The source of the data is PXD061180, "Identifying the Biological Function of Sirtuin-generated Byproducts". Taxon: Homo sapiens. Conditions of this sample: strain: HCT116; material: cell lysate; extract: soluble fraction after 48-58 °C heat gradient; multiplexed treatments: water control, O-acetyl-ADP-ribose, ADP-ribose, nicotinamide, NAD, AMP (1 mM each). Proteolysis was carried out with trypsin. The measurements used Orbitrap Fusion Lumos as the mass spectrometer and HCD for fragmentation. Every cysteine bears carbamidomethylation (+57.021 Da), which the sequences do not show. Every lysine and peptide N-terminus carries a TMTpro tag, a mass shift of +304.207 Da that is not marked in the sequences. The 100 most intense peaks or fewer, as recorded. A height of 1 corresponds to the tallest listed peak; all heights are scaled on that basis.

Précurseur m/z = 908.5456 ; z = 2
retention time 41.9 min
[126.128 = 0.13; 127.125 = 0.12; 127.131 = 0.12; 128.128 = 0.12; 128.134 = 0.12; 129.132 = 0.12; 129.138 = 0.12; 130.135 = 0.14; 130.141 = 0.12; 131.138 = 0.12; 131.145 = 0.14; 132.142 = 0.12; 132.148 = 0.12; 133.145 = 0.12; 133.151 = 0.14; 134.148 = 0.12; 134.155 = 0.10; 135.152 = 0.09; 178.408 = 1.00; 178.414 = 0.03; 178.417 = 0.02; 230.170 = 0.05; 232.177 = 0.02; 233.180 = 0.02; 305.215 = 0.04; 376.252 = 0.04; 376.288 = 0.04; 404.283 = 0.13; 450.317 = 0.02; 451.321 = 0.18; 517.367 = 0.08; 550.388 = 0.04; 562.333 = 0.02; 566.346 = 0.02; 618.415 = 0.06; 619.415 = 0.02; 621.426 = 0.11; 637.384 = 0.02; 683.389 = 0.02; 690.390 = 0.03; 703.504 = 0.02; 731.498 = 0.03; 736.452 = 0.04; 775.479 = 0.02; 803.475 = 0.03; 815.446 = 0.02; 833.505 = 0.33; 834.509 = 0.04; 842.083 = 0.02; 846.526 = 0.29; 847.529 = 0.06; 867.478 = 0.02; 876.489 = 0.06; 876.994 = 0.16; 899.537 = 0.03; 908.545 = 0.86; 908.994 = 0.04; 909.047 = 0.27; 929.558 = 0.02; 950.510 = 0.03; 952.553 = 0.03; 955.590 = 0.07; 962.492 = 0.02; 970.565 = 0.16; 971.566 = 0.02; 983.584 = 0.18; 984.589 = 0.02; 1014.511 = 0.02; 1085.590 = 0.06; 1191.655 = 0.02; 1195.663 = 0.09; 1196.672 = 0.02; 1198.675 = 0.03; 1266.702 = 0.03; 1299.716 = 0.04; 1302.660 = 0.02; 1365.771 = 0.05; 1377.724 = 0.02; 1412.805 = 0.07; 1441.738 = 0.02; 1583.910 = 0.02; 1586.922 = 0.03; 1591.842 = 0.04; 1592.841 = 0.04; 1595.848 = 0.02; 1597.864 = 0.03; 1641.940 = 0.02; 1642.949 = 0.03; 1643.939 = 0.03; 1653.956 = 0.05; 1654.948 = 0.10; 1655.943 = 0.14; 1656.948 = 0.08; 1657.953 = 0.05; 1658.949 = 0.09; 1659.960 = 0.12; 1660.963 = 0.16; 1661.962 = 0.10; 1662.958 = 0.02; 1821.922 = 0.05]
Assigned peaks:
  908.545 prec++
  833.505 y5
  846.526 b5
  909.047 prec++ isotope
  451.321 y1
  983.584 b6
  970.565 y6
  130.135 reporter
  133.151 reporter
  131.145 reporter
  404.283 b1
  126.128 reporter
  132.142 reporter
  131.138 reporter
  129.132 reporter
  130.141 reporter
  128.134 reporter
  127.125 reporter
  127.131 reporter
  134.148 reporter
  129.138 reporter
  133.145 reporter
  128.128 reporter
  132.148 reporter
  621.426 y3
  134.155 reporter
  135.152 reporter
  1195.663 b8
  517.367 b2
  1412.805 y10
  955.590 a6
  618.415 b3
  1085.590 y7
  847.529 b5 isotope
  1365.771 b10
  834.509 y5 isotope
  550.388 y2
  305.215 intact tag
  376.288 a1
  736.452 y4
  1299.716 y9
  1266.702 b9
  952.553 y6-H2O
  731.498 b4
  899.537 prec-H2O++
  1198.675 y8
  971.566 y6 isotope
  984.589 b6 isotope
  1196.672 b8 isotope
  703.504 a4
  683.389 b10++
  619.415 b3 isotope
Proposed peptide: VLTLDHPDAVK
Certainty: confident
PTMs: only the fixed ones | Explained intensity: 66% | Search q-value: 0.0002
Probably co-isolated: AWGAIM[+15.9949]TEADK (2+), giving b2 562.333, y2 566.346, y3 637.384, b4 690.390, b5 803.475, y5 867.478, b6 950.510, y6 1014.511, y10 1441.738